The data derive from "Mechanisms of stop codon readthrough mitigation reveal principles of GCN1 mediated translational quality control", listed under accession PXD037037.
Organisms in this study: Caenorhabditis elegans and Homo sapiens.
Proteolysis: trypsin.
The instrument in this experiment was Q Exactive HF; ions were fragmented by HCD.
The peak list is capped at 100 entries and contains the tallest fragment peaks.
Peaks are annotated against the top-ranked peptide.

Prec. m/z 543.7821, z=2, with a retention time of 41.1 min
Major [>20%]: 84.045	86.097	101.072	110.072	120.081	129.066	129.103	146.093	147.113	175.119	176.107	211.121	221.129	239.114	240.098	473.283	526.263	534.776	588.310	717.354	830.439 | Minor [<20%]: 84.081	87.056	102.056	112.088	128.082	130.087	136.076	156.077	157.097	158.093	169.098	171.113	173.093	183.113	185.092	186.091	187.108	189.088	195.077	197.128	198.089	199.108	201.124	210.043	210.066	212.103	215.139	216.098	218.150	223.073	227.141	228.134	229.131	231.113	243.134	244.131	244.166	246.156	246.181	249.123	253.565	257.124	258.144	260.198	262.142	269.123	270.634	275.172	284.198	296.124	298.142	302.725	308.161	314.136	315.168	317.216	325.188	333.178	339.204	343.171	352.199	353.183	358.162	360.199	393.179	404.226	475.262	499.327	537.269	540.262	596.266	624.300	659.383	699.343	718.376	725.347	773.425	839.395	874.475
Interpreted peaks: y1 175.119, y2 246.156, y3 360.199, y4 473.283, y5 588.310, y6 717.354, y7 830.439, b2 257.124, y1-NH3 158.093, y3-NH3 343.171, y6-H2O 699.343, b2-H2O 239.114, b2-NH3 240.098, b3-H2O 352.199, b3-NH3 353.183, b5-H2O 596.266, a1 101.072, a2 229.131, precursor-H2O²⁺ 534.776, int(IED) 358.162, imm(E-H2O) 84.045, imm(L/I) 86.097, imm(N) 87.056, imm(E) 102.056, imm(R-NH3) 112.088
Likeliest peptide: QQIEDLNAR
Match confidence: confident
Modifications: none
Monoisotopic mass: 1085.5465 Da
Intensity explained: 44%
Precursor neutral mass: 1085.550 Da